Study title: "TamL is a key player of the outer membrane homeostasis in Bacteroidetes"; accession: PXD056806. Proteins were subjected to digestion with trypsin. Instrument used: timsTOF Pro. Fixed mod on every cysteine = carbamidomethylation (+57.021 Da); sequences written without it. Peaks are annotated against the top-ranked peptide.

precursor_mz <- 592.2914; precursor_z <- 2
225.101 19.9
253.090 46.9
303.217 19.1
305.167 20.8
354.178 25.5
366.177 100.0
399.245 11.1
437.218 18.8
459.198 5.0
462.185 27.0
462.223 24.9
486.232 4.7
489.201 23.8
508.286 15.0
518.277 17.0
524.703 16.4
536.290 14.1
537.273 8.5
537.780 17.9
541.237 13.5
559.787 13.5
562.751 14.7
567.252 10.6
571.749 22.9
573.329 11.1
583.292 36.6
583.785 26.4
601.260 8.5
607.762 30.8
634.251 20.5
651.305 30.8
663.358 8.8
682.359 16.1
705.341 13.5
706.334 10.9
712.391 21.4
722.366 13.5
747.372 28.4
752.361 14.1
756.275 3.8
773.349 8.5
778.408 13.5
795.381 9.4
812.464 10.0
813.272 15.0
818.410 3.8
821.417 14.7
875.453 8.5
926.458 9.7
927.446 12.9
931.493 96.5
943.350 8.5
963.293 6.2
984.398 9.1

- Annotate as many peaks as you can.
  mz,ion
225.101,a2
366.177,b3
437.218,b4
462.223,y4
518.277,b5-H2O
536.290,b5
583.292,precursor-H2O++
583.785,precursor-NH3++
722.366,b6
747.372,y6
818.410,y7
931.493,y8

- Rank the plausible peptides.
  DHIAVWEGEK
ID confidence: high
Lower-ranked matches: -

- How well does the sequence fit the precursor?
  Computed m/z 592.2907, giving +1.1 ppm error.

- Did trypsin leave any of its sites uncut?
  No, none.

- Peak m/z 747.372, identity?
  m/z 747.372 is due to y6, that is, the last 6 residues (VWEGEK), charge 1+.

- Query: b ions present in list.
  b3, b4, b5 and b6.